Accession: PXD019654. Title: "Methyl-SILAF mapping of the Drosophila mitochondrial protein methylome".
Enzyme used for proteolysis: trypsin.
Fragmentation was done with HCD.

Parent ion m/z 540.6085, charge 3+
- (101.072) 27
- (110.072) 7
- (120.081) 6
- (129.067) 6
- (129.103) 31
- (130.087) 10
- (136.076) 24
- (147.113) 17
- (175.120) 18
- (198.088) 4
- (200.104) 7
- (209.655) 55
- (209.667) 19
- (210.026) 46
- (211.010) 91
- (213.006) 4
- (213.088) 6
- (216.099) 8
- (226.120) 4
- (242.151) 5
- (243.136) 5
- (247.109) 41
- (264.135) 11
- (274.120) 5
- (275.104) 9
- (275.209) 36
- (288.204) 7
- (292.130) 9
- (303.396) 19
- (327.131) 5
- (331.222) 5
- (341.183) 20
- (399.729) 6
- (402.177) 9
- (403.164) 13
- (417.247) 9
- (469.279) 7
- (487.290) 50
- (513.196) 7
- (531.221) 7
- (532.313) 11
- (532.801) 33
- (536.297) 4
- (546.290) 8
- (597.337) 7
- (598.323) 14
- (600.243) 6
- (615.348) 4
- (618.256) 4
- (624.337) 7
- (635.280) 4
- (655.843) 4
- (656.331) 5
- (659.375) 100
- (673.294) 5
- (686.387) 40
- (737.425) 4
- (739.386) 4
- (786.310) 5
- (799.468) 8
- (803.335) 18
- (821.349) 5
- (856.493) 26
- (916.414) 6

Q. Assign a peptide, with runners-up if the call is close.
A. QYQESQGLAQPDKK, very high

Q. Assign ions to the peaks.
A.
ion	m/z
y1	147.113
y2	275.209
y4	487.290
y5	615.348
y6	686.387
y7	799.468
y8	856.493
y10^2	536.297
b2	292.130
b7	821.349
y1-H2O	129.103
y1-NH3	130.087
y4-H2O	469.279
y5-H2O	597.337
y5-NH3	598.323
y12-H2O^2	655.843
y12-NH3^2	656.331
b2-H2O	274.120
b2-NH3	275.104
b3-H2O	402.177
b3-NH3	403.164
b4-H2O	531.221
b5-H2O	618.256
b7-H2O	803.335
b8-H2O	916.414
a1	101.072
a2	264.135
int(GLA)	242.151
int(PDK)	341.183
imm Y	136.076

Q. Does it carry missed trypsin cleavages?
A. After K13; 1 in total.

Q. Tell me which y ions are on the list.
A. y1, y2, y4, y5, y6, y7, y8 and y10.

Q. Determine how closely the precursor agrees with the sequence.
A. The mass error is +5.3 ppm, as the calculated m/z is 540.6056.